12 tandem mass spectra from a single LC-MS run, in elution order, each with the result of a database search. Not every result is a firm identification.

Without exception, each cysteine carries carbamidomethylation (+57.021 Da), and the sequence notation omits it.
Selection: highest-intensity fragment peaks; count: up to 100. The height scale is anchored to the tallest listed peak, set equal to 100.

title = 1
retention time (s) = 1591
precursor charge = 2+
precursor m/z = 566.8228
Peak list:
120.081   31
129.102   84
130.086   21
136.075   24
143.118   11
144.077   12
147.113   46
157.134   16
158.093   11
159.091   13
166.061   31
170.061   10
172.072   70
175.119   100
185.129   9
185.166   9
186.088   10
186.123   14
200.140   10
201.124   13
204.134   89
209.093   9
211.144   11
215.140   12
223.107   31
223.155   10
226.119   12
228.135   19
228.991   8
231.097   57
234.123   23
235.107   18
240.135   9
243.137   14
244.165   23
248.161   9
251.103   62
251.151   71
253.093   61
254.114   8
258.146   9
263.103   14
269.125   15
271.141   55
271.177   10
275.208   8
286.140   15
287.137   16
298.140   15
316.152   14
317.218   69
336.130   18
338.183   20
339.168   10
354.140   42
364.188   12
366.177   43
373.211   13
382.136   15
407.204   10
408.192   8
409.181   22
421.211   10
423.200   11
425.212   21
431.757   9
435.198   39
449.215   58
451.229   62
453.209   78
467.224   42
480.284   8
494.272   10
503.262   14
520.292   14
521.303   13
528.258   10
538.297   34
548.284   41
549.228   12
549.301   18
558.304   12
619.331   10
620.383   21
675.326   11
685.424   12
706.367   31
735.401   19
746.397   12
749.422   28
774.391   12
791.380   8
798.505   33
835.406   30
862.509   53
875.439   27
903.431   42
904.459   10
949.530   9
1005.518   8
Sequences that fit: {"NGVLEVVM(ox)KK": "90%"}
Elemental formula: C49H89N13O15S; Theoretical neutral mass: 1131.6322 Da; Error: -1.0 ppm; Bonds covered: 6 of 9; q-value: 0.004; Order not shown by the fragments: N1-G2, V6-M8
Peak labels:
- 129.102: y1-H2O
- 172.072: b2
- 271.141: b3
- 862.509: y7
- 147.113: y1
- 798.505: y7-CH4SO
- 749.422: y6
- 130.086: y1-NH3
- 620.383: y5
- 685.424: y6-CH4SO
- 144.077: a2
- 558.304: precursor-NH3^2
- 431.757: y7^2
- 254.114: b3-NH3
- 275.208: y2

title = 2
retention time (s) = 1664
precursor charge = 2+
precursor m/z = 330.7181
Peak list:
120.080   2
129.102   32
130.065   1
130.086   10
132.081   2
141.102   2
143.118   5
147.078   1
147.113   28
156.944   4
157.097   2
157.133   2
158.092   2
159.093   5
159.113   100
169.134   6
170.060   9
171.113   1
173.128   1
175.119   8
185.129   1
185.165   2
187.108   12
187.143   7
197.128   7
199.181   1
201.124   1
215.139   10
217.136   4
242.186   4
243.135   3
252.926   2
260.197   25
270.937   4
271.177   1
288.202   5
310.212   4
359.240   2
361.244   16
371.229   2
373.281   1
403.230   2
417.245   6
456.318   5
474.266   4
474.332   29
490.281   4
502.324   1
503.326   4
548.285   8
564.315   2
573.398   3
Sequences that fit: no confident match

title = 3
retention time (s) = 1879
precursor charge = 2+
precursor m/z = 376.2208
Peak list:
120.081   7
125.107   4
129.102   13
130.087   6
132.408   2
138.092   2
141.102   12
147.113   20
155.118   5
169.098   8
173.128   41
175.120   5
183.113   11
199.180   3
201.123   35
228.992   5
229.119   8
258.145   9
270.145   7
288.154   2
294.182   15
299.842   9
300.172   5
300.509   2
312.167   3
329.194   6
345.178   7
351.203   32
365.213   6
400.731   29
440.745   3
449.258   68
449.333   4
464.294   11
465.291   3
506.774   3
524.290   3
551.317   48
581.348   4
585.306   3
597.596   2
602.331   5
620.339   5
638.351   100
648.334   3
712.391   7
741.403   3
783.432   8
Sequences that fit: {"LSSLGFK": "95%"}
Elemental formula: C35H58N8O10; Theoretical neutral mass: 750.4276 Da; Error: -0.7 ppm; Bonds covered: 6 of 6; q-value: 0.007; Order not shown by the fragments: none
Peak labels:
- 638.351: y6
- 551.317: y5
- 173.128: a2
- 201.123: b2
- 351.203: y3
- 147.113: y1
- 294.182: y2
- 129.102: y1-H2O
- 183.113: b2-H2O
- 464.294: y4
- 258.145: int(SLG)
- 345.178: int(SSLG)
- 120.081: F immonium
- 270.145: b3-H2O
- 130.087: y1-NH3
- 620.339: y6-H2O
- 288.154: b3

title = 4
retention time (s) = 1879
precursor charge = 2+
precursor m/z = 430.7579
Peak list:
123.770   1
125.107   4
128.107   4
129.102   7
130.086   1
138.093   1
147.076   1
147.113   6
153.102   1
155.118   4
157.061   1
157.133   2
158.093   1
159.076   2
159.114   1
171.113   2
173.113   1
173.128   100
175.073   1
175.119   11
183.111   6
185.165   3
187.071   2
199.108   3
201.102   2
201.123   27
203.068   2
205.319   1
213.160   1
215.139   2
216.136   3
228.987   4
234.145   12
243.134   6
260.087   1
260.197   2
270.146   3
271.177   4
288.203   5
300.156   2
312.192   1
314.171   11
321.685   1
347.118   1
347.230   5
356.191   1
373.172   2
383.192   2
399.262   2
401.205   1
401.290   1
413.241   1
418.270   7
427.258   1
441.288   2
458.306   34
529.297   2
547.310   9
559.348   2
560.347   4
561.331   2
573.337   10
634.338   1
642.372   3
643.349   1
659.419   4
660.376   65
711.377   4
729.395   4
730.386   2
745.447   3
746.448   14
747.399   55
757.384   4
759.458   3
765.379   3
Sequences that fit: {"TVIEALSK": "95%"}
Elemental formula: C38H69N9O13; Theoretical neutral mass: 859.5015 Da; Error: -0.3 ppm; Bonds covered: 7 of 7; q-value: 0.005; Order not shown by the fragments: none
Peak labels:
- 173.128: a2
- 201.123: b2
- 234.145: y2
- 314.171: int(IEA)
- 547.310: y5
- 418.270: y4
- 129.102: y1-H2O
- 147.113: y1
- 183.111: b2-H2O
- 347.230: y3
- 216.136: y2-H2O
- 759.458: y7
- 529.297: y5-H2O
- 130.086: y1-NH3
- 401.205: int(EALS)
- 427.258: int(IEAL)
- 413.241: int(VIEA)

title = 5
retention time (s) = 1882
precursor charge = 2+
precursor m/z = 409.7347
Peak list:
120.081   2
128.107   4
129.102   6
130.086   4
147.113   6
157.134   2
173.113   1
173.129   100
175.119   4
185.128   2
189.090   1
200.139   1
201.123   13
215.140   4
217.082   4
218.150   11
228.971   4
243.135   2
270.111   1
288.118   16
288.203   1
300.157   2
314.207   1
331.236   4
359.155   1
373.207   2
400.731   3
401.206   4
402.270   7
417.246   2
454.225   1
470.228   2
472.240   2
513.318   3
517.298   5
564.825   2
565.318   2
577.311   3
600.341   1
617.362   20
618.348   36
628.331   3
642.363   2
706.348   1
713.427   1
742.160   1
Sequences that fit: {"SLTDALAK": "95%"}
Elemental formula: C35H63N9O13; Theoretical neutral mass: 817.4545 Da; Error: +0.4 ppm; Bonds covered: 6 of 7; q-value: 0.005; Order not shown by the fragments: S1-L2
Peak labels:
- 173.129: a2
- 618.348: y6
- 288.118: int(TDA)
- 201.123: b2
- 218.150: y2
- 402.270: y4
- 147.113: y1
- 129.102: y1-H2O
- 517.298: y5
- 217.082: int(TD)
- 401.206: int(LTDA)
- 130.086: y1-NH3
- 215.140: int(LT)
- 331.236: y3
- 400.731: precursor-H2O^2
- 157.134: int(AL-CO)
- 470.228: b5-H2O
- 300.157: int(DAL)
- 185.128: int(AL)
- 200.139: y2-H2O
- 600.341: y6-H2O
- 314.207: y3-NH3

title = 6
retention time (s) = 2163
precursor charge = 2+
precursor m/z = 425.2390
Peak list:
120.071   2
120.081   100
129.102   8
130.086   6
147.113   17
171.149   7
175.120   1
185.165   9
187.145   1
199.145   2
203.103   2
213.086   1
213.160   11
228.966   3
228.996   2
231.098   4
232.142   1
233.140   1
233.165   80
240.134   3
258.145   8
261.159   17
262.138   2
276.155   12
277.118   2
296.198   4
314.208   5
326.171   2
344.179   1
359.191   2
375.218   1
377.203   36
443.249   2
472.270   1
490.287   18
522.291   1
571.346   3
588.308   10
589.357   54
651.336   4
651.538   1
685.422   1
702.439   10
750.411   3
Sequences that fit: {"VVEFLDK": "90%"}
Elemental formula: C40H64N8O12; Theoretical neutral mass: 848.4644 Da; Error: -1.1 ppm; Bonds covered: 6 of 6; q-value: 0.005; Order not shown by the fragments: none
Peak labels:
- 120.081: F immonium
- 147.113: y1
- 129.102: y1-H2O
- 171.149: a2
- 130.086: y1-NH3
- 651.336: y5
- 750.411: y6
- 326.171: y5^2
- 262.138: y2
- 199.145: b2
- 375.218: y3
- 522.291: y4

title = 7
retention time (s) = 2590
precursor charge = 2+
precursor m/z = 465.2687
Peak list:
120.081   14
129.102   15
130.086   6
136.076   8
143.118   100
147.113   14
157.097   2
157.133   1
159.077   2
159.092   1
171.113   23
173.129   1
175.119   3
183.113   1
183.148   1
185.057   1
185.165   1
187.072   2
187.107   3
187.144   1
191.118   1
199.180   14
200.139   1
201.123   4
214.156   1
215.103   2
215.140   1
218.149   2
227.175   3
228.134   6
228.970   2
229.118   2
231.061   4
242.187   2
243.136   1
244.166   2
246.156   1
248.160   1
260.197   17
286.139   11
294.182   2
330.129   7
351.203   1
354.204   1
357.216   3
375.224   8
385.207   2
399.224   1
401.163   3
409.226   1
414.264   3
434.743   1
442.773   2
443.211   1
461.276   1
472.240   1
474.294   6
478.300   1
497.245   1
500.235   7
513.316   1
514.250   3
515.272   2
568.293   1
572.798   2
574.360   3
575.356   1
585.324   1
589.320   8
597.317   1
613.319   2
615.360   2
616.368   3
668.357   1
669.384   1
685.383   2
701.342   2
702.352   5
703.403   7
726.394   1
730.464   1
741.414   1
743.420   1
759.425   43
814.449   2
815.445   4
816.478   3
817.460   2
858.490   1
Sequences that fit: {"AVGLDVDLK": "99%"}
Elemental formula: C41H72N10O14; Theoretical neutral mass: 928.5229 Da; Error: -0.1 ppm; Bonds covered: 8 of 8; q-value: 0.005; Order not shown by the fragments: none
Peak labels:
- 143.118: a2
- 759.425: y7
- 171.113: b2
- 260.197: y2
- 129.102: y1-H2O
- 147.113: y1
- 286.139: int(GLD)
- 589.320: y5
- 375.224: y3
- 330.129: int(DVD)
- 130.086: y1-NH3
- 474.294: y4
- 228.134: b3
- 201.123: int(LD-CO)
- 187.107: int(DV-CO)
- 357.216: y3-H2O
- 385.207: int(VGLD)
- 215.103: int(DV)
- 229.118: int(LD)
- 685.383: y6-NH3
- 242.187: y2-H2O
- 157.097: int(VG)
- 443.211: int(LDVD)
- 741.414: y7-H2O
- 200.139: a3
- 858.490: y8

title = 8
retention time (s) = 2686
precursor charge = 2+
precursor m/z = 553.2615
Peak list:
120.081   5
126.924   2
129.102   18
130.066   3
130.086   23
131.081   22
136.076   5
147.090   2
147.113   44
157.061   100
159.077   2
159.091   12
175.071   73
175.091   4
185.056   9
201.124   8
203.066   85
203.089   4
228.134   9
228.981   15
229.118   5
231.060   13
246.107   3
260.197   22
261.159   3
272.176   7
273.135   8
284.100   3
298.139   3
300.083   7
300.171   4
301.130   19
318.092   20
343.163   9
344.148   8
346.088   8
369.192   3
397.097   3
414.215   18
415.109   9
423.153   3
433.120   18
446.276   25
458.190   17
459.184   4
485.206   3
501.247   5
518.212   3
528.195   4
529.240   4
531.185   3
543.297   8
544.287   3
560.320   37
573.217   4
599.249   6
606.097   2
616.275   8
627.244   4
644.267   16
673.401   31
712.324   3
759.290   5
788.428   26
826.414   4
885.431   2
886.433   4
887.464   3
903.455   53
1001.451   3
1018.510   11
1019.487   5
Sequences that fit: no confident match

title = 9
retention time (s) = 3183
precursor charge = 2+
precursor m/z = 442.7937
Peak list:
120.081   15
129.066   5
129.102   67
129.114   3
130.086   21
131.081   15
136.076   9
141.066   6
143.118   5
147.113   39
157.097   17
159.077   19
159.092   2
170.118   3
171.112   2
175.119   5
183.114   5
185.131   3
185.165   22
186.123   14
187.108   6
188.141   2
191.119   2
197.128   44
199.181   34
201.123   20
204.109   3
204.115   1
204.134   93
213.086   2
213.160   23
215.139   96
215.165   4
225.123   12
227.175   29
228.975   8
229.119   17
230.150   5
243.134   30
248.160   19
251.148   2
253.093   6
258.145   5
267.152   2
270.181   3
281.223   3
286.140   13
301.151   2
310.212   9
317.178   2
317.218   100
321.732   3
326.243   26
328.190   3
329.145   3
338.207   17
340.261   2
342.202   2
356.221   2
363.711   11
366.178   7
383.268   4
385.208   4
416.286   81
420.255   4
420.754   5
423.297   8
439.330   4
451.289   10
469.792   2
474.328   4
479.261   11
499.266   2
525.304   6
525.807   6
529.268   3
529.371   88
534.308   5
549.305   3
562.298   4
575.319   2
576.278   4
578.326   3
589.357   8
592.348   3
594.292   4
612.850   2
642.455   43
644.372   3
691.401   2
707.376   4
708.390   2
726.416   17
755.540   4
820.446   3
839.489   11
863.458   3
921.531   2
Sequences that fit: {"ELIIVLGK": "98%"}
Elemental formula: C42H77N9O11; Theoretical neutral mass: 883.5743 Da; Error: -1.6 ppm; Bonds covered: 7 of 7; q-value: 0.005; Order not shown by the fragments: none
Peak labels:
- 317.218: y3
- 215.139: a2
- 204.134: y2
- 529.371: y5
- 416.286: y4
- 129.102: y1-H2O
- 642.455: y6
- 147.113: y1
- 199.181: int(LI-CO)
- 243.134: b2
- 227.175: int(LI)
- 326.243: int(IIV)
- 213.160: int(IV)
- 185.165: int(IV-CO)
- 130.086: y1-NH3
- 338.207: b3-H2O
- 186.123: y2-H2O
- 225.123: b2-H2O
- 451.289: b4-H2O
- 187.108: y2-NH3
- 143.118: int(LG-CO)
- 383.268: int(IVLG)
- 755.540: y7
- 439.330: int(LIIV)
- 321.732: y6^2
- 270.181: int(VLG)
- 356.221: b3
- 171.112: int(LG)
- 340.261: int(LII)

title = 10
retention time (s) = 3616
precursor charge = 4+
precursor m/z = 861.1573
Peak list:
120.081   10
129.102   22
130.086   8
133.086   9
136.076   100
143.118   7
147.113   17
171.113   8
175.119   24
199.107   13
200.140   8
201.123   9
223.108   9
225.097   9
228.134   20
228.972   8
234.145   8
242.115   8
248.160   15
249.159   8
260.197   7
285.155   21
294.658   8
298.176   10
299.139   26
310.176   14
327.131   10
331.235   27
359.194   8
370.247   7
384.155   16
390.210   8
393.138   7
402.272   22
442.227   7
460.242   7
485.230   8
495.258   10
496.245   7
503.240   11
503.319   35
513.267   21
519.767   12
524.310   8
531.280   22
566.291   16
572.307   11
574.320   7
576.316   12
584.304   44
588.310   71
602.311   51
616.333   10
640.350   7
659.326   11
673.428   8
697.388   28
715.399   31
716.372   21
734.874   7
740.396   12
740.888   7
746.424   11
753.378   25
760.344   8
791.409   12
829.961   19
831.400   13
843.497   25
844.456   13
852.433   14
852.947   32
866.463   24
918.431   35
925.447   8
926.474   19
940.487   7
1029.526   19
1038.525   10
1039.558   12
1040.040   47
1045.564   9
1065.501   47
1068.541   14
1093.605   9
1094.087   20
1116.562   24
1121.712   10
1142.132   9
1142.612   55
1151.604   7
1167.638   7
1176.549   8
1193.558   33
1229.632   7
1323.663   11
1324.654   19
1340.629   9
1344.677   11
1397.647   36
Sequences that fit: none found

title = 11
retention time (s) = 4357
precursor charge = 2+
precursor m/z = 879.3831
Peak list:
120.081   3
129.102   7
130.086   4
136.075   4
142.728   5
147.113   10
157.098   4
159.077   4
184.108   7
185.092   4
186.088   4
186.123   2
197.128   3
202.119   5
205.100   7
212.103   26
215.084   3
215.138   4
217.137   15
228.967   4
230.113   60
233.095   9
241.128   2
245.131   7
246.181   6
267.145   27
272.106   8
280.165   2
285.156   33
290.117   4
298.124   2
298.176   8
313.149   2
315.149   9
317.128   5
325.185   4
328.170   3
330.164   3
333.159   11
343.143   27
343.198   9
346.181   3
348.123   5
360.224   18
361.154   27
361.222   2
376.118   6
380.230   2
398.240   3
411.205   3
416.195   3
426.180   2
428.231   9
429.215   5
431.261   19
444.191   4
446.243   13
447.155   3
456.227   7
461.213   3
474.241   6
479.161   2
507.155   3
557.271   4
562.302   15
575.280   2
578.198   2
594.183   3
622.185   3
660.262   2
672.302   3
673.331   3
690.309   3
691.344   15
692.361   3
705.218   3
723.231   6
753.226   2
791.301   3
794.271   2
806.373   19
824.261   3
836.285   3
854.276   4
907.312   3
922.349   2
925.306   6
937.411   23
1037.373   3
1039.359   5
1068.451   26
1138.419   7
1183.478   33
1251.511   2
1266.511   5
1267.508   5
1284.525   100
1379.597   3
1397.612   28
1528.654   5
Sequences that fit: not identified

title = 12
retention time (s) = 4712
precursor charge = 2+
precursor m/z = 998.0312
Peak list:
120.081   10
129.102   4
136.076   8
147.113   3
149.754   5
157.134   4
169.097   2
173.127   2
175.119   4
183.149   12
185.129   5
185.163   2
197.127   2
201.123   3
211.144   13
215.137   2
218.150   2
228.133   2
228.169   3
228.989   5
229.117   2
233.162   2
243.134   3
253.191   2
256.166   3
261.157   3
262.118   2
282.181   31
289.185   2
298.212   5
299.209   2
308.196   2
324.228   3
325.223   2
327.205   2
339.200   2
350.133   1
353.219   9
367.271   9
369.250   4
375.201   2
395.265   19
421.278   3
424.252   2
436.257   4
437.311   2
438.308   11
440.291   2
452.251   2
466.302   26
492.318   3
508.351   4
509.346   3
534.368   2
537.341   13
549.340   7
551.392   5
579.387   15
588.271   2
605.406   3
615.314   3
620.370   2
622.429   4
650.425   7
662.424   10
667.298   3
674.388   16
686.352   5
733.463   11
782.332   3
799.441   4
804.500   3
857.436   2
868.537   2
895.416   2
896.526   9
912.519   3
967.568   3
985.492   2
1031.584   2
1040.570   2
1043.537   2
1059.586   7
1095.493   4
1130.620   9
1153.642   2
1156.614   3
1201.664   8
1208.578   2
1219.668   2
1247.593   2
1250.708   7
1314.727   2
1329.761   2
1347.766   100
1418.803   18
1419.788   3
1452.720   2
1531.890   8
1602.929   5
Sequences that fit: unknown

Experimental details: Experimental condition: organism: Metallosphaera javensis and Candidatus Micrarchaeota ARM-1; material: whole cells; treatment: co-culture with symbiont ARM-1. Peptides were generated by digestion with trypsin. Spectra from Orbitrap Exploris 480, fragmentation method HCD.